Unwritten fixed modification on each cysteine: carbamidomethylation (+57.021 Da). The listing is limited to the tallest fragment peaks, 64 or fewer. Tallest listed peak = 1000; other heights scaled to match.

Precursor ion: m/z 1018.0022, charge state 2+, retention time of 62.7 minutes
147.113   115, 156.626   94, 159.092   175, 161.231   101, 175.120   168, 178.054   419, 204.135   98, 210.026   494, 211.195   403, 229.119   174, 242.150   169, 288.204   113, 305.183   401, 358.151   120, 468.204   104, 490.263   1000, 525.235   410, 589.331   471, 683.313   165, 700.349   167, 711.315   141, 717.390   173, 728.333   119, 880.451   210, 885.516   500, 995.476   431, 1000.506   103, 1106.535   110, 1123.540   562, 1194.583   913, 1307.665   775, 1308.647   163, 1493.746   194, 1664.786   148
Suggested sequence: AAVENGWLAQDYQVGQTGK
Certainty: very strong, 99%
Elemental formula: C89H135N25O30; Precursor mass error: +4.5 ppm; Measured neutral mass: 2033.990 Da; Residues the ladder does not order: A1-V3, N5-G6, G15-Q16
What each peak is:
- 147.113: y1
- 204.135: y2
- 305.183: y3
- 490.263: y5
- 589.331: y6
- 717.390: y7
- 880.451: y8
- 995.476: y9
- 1123.540: y10
- 1194.583: y11
- 1307.665: y12
- 1493.746: y13
- 1664.786: y15
- 242.150: b3
- 728.333: b7
- 468.204: b5-NH3
- 525.235: b6-NH3
- 711.315: b7-NH3
- 229.119: int(VE)
- 358.151: int(NGW)
- 159.092: imm(W)

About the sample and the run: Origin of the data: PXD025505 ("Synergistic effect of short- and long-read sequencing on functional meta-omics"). Sample conditions: organism: human gut metagenome; material: feces; clinical group: healthy; extract: protein fraction from sequential DNA/RNA/protein extraction, in-gel tryptic digest. Peptides were generated by digestion with trypsin. For these measurements the instrument was Q Exactive HF.